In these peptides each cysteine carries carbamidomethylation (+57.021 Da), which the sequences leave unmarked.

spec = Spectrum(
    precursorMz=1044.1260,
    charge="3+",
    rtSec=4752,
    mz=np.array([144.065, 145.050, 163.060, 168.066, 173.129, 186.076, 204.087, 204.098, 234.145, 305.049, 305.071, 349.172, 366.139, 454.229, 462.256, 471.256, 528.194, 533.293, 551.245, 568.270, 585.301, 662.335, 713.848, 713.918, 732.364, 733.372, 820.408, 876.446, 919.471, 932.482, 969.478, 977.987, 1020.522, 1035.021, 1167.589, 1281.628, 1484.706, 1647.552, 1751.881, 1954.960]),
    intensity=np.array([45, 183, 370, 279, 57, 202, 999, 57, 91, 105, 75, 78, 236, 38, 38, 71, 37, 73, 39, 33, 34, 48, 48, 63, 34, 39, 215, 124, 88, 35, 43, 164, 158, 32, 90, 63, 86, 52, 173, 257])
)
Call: SLGNVN[Glycan:HexNAc2Hex6]FTVSAEALDSK, highly likely, 90%
Mods: an N-glycan of composition HexNAc2Hex6 on N6 | Molecular formula: C127H208N22O68 | Theoretical neutral mass: 3129.3494 Da | Explained intensity: 77% | Bonds covered: 11 of 16 | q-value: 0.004 | Source protein: Alpha-2-macroglobulin-P (A2m, Q6GQT1) | Protein positions: 864-880 | Species: Mus musculus | Order not fixed by the main ion series: S1-V5, S16-K17
What each peak is:
234.145  y2
349.172  y3
462.256  y4
533.293  y5
662.335  y6
733.372  y7
820.408  y8
919.471  y9
1020.522  y10
1167.589  y11
1281.628  y12
471.256  b5
585.301  b6
732.364  b7
932.482  b9
454.229  b5-NH3
568.270  b6-NH3
173.129  a2
144.065  ox HexNAc fragment
168.066  ox HexNAc-2H2O
186.076  ox HexNAc-H2O
204.087  ox HexNAc
366.139  ox HexHexNAc
528.194  ox Hex2HexNAc
876.446  Y0 2+
977.987  Y1 2+
1751.881  Y0
1954.960  Y1

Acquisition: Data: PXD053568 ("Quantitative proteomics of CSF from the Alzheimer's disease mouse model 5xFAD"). Sample: Mus musculus. The study tests how amyloid pathology in the 5xFAD Alzheimer's disease mouse model changes the cerebrospinal fluid proteome, using an improved CSF collection method. CSF from 7-month-old 5xFAD mice and wild-type littermates (n = 5 each) was analysed by label-free LC-MS/MS with both data-dependent and data-independent acquisition. Proteins were subjected to digestion with trypsin. The mass spectrometer used was Q Exactive HF, with HCD as the fragmentation method.